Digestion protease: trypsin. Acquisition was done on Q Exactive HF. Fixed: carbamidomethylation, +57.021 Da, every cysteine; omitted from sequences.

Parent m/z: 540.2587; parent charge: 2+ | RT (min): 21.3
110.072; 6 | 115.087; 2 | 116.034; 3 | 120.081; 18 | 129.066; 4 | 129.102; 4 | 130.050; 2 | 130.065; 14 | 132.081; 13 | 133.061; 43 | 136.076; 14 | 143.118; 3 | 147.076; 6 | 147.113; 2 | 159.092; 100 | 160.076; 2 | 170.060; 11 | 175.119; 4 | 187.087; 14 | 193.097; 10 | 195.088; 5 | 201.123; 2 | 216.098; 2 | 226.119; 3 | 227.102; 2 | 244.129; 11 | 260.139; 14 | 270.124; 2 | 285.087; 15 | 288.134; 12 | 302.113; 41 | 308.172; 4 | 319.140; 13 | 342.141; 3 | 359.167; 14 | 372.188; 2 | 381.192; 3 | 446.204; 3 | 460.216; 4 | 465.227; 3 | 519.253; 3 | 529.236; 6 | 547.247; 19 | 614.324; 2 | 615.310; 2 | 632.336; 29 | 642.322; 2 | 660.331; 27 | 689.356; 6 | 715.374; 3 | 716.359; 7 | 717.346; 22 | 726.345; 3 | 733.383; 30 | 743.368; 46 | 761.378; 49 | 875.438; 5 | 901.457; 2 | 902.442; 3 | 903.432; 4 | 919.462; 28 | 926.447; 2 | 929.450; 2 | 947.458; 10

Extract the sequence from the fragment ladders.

The precursor appears at m/z 540.2587 with charge 2+; its neutral mass is 1078.503 Da.

b ions, from the N-terminus, starting at a proton (1.007):
b(n) 359.167: +358.160 = an unread stretch
b(n) 460.216: +101.049 = T
b(n) 547.247: +87.031 = S
b(n) 660.331: +113.084 = L/I
b(n) 761.378: +101.047 = T
b(n) 947.458: +186.080 = W
Spacing between the final b ion and MH+ minus water: 114.04 = N

Reading, N- to C-terminus: <358.160>TSLTWN (unresolved stretches are given as masses). Read L as L or I.

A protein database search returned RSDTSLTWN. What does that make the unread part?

The gap of 358.160 is RSD, calculated 358.160.
Whole peptide: calculated 1078.504 Da, measured 1078.503.

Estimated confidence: 99%
Assigned peaks: 133.061 = y1, 319.140 = y2, 359.167 = b3, 460.216 = b4, 547.247 = b5, 660.331 = b6, 761.378 = b7, 381.192 = b7++, 947.458 = b8, 116.034 = y1-NH3, 302.113 = y2-NH3, 342.141 = b3-NH3, 529.236 = b5-H2O, 642.322 = b6-H2O, 743.368 = b7-H2O, 372.188 = b7-H2O++, 929.450 = b8-H2O, 465.227 = b8-H2O++, 519.253 = a5, 632.336 = a6, 733.383 = a7, 919.462 = a8, 201.123 = internal-SL, 260.139 = internal-TW-CO, 270.124 = internal-TW-H2O, 288.134 = internal-TW, 159.092 = imm. W